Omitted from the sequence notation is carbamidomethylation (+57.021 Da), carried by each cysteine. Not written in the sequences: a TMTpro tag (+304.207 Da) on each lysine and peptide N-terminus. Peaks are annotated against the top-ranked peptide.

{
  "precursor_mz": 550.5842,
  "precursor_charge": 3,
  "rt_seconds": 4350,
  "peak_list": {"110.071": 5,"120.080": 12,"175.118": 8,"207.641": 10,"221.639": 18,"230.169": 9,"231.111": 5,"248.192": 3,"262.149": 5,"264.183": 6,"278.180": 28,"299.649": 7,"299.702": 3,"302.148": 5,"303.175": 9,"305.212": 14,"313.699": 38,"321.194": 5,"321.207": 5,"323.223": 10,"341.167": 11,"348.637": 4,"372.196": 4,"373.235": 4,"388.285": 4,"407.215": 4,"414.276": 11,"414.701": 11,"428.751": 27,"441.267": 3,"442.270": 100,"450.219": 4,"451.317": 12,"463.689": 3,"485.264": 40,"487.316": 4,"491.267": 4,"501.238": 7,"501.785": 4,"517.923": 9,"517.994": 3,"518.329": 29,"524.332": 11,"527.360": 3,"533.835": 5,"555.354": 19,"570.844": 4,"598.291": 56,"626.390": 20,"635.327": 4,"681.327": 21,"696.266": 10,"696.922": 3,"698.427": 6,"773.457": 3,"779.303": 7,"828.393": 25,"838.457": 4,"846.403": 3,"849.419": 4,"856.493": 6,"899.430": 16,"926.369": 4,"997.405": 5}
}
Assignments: 175.12 y1 +R; 303.18 y2 +Q; 696.27 y5 +PES[Phospho]; 348.64 y5²⁺; 442.27 b1 +H; 221.64 b1²⁺; 555.35 b2 +I; 278.18 b2²⁺; 626.39 b3 +A; 313.70 b3²⁺; 773.46 b4 +F; 372.20 y3-H3PO4; 501.24 y4-H3PO4; 598.29 y5-H3PO4; 299.65 y5-H3PO4²⁺; 779.30 y6-H3PO4; 926.37 y7-H3PO4; 463.69 y7-H3PO4²⁺; 997.41 y8-H3PO4; 856.49 b5-H3PO4; 428.75 b5-H3PO4²⁺; 414.28 a1; 527.36 a2; 517.92 precursor-H3PO4³⁺; 110.07 immonium H; 120.08 immonium F; 305.21 intact tag
First choice: HIAFT[Phospho]PES[Phospho]QR (confidence 99%)
Modified residues: phosphorylation on T5 and phosphorylation on S8
Elemental formula: C60[13C]7H107N17[15N]2O25P2
Monoisotopic mass: 1648.7336 Da
Share of listed intensity explained: 59%
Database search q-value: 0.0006
Precursor neutral mass: 1648.731 Da
Order taken from the database: P6-S8

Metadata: The sample: fraction: 6. The digestion used trypsin. Ion dissociation was performed by HCD.